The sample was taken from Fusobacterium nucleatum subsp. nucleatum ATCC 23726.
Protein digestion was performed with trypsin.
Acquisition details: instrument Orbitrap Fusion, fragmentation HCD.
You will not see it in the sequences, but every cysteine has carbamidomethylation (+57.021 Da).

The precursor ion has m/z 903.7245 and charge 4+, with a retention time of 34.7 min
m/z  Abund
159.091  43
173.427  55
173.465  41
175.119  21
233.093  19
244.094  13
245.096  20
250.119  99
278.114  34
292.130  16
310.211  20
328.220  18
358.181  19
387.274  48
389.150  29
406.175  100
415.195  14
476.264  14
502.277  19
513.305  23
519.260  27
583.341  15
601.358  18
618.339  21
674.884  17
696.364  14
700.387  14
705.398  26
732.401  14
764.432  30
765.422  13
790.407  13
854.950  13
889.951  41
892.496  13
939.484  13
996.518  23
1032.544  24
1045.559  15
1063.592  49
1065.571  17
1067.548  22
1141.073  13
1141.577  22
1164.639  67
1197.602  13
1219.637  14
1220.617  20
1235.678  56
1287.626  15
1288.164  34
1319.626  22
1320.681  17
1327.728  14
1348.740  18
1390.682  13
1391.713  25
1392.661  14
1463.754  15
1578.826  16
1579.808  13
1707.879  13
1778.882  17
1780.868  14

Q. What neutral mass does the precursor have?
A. A neutral mass of 3610.869 Da follows from (m/z − 1.00728) × 4.

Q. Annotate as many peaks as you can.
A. {"y1 +R": 175.12, "y3 +LV": 387.27, "y5 +VD": 601.36, "y6 +Y": 764.43, "y9 +GNK": 1063.59, "y10 +T": 1164.64, "y11 +A": 1235.68, "y11^2": 618.34, "y12 +L": 1348.74, "y12^2": 674.88, "y13^2 +D": 732.40, "y14 +D": 1578.83, "y15 +E": 1707.88, "y16 +A": 1778.88, "y16^2": 889.95, "y17^2 +V": 939.48, "y18^2 +N": 996.52, "y20^2 +AA": 1067.55, "y21^2 +F": 1141.07, "y22^2 +I": 1197.60, "b2 +NY": 278.11, "b3 +Q": 406.18, "b4 +L": 519.26, "y9-18": 1045.56, "b3-17": 389.15, "a2": 250.12, "internal PM[+15.9949]": 245.10, "internal YQ": 292.13, "internal PM[+15.9949]I": 358.18, "y21^2+i": 1141.58}

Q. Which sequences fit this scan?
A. NYQLLTLKPM[+15.9949]IFAANVAEDDLATGNKYVDLVR
Conf.: firm, 99%

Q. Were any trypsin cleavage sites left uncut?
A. 1 (after K26).

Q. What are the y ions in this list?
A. y1, y3, y5, y6, y9, y10, y11, y12, y13, y14, y15, y16, y17, y18, y20, y21 and y22.

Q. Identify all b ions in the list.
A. b2, b3 and b4.

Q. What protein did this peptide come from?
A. Ribosome-binding ATPase YchF (ychF, D5RB30), residues 193 to 224.